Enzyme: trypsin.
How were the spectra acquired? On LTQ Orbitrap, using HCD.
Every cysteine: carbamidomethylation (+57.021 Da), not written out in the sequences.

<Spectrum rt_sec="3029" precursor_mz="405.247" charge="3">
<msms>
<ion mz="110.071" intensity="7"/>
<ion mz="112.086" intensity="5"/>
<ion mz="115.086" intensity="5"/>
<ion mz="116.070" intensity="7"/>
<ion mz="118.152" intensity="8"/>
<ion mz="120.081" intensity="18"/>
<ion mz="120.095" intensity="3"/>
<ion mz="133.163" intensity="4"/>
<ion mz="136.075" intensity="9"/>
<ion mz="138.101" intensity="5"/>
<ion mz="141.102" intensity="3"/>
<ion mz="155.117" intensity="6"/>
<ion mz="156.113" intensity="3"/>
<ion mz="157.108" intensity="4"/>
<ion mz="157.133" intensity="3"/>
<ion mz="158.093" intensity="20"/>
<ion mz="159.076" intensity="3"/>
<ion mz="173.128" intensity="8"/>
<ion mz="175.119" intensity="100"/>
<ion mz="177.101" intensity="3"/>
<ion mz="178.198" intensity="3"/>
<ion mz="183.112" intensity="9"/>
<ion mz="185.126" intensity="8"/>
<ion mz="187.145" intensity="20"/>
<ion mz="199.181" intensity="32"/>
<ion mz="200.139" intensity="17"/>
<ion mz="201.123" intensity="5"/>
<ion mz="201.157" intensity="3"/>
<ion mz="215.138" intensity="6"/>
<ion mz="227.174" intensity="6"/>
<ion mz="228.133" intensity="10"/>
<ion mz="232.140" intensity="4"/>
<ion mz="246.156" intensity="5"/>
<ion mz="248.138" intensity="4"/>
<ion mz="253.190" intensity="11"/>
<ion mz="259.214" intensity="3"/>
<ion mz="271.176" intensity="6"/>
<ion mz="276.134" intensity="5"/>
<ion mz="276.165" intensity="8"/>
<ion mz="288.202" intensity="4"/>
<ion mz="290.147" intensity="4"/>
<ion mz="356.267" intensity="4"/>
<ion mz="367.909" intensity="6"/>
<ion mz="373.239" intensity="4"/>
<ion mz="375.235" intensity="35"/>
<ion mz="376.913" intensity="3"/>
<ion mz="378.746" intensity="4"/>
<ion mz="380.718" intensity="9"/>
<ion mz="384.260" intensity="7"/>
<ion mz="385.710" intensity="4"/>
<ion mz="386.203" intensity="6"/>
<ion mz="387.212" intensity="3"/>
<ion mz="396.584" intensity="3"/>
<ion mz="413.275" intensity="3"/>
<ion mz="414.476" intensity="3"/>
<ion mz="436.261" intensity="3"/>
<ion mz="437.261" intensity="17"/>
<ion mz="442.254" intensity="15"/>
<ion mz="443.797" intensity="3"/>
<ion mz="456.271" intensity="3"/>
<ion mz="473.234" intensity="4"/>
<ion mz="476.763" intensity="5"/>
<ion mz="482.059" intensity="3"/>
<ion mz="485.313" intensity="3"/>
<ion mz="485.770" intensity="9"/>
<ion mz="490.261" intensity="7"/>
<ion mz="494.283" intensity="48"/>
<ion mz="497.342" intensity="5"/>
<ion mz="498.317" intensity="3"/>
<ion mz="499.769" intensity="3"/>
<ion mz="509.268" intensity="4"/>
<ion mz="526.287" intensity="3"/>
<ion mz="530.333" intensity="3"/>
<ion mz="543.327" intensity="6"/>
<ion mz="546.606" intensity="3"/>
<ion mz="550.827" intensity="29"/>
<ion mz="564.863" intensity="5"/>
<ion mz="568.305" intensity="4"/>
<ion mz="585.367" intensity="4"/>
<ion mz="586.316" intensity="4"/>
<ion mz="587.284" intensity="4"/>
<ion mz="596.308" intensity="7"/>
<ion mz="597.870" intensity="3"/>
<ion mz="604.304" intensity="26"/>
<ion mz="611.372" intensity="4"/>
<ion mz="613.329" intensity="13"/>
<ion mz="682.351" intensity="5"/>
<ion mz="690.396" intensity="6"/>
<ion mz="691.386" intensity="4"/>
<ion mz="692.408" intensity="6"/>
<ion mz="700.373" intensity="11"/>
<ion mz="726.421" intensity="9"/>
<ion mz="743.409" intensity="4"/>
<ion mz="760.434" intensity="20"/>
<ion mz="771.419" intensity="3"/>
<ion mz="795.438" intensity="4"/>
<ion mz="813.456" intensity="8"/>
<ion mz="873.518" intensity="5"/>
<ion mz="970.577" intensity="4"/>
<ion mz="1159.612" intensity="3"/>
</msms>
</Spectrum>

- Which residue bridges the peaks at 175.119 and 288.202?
  Measured gap 113.083 versus residue mass 113.084: a match to leucine or isoleucine (L/I).

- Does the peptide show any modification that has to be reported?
  Yes, this peptide has dimethylation on K5.

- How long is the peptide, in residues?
  A total of 10 residues.

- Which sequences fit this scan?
  LLNLK(+28.03)NDSLR
Est. probability: 90%
Next best: none close

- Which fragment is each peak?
  175.119 is y_1, 288.202 is y_2, 375.235 is y_3, 490.261 is y_4, 604.304 is y_5, 760.434 is y_6, 380.718 is y_6++, 873.518 is y_7, 437.261 is y_7++, 494.283 is y_8++, 550.827 is y_9++, 227.174 is b_2, 157.108 is y_1-H2O, 158.093 is y_1-NH3, 271.176 is y_2-NH3, 473.234 is y_4-NH3, 587.284 is y_5-NH3, 743.409 is y_6-NH3, 485.770 is y_8-NH3++, 199.181 is a_2, 173.128 is int(SL-CO), 183.112 is int(SL-H2O), 200.139 is int(LN-CO), 201.123 is int(SL), 228.133 is int(LN), 384.260 is int(NLK(+28.03)), 386.203 is int(K(+28.03)ND), 497.342 is int(LNLK(+28.03)), 112.086 is R-NH3 immonium

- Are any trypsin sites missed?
  The peptide contains none.

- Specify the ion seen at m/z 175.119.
  That peak, m/z 175.119, is y_1: the last residue (R), charge 1+.